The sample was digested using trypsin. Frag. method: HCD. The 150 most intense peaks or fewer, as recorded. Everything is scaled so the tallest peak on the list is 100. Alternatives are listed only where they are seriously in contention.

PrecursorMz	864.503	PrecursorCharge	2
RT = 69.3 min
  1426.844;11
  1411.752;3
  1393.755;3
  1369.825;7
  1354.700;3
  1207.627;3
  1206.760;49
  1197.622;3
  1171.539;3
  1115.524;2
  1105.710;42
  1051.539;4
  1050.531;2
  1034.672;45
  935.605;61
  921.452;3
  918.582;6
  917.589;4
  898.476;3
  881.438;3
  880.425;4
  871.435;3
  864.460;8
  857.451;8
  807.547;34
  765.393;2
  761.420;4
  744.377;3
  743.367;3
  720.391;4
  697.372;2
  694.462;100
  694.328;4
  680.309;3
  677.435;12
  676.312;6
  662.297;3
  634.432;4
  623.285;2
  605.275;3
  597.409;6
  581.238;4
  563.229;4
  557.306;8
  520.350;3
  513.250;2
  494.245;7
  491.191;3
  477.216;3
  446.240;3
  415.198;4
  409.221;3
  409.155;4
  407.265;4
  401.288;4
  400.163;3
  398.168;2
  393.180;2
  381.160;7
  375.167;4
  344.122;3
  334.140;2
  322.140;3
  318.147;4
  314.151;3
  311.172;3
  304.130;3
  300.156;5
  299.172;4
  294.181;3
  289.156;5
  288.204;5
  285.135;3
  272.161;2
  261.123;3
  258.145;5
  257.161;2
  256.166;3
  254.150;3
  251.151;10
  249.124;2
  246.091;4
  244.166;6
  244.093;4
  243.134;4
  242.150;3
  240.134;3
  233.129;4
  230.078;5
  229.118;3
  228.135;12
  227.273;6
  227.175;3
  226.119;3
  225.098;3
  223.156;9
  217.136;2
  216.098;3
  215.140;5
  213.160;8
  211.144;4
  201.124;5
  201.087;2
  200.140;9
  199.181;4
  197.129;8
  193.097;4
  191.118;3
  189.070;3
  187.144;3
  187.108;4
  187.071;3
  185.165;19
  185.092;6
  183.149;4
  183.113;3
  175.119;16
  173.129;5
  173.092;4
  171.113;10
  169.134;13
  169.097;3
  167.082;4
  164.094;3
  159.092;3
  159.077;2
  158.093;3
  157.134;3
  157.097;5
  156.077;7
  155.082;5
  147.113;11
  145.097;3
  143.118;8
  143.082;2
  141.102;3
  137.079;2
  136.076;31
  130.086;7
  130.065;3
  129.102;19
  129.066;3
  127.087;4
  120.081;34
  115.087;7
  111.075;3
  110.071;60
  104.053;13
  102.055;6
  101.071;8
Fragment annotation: 175.119: y1, 288.204: y2, 401.288: y3, 597.409: y5, 694.462: y6, 807.547: y7, 935.605: y8, 1034.672: y9, 1105.710: y10, 1206.760: y11, 1369.825: y12, 1426.844: y13, 171.113: b2, 623.285: b6, 694.328: b7, 921.452: b9, 158.093: y1-NH3, 677.435: y6-NH3, 918.582: y8-NH3, 605.275: b6-H2O, 676.312: b7-H2O, 143.118: a2, 145.097: internal TA-CO, 155.082: internal TA-H2O, 169.134: internal PV-CO, 173.092: internal TA, 183.149: internal LP-CO, 185.165: internal VI-CO, 189.070: internal GM, 197.129: internal PV, 199.181: internal IL-CO, 200.140: internal VQ-CO, 211.144: internal LP, 213.160: internal VI, 227.175: internal IL, 228.135: internal VQ, 242.150: internal QL, 246.091: internal GMG, 254.150: internal TAV-H2O, 272.161: internal TAV, 294.181: internal PPV, 299.172: internal AVQ, 304.130: internal GYT-H2O, 322.140: internal GYT, 393.180: internal GYTA, 407.265: internal LPPV, 409.155: internal GMGY, 520.350: internal PPVIL, 101.071: imm. Q, 104.053: imm. M, 136.076: imm. Y, 137.079: imm. Y 13C
Sequence: IGMGYTAVQLPPVILR
Posterior probability: 0.99
Mods: none | Formula: C80H134N20O20S | Matched intensity: 56% | Bond coverage: 13 of 15 | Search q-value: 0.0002 | Observed mass: 1726.991 Da | Cleavage: one end was not made by the enzyme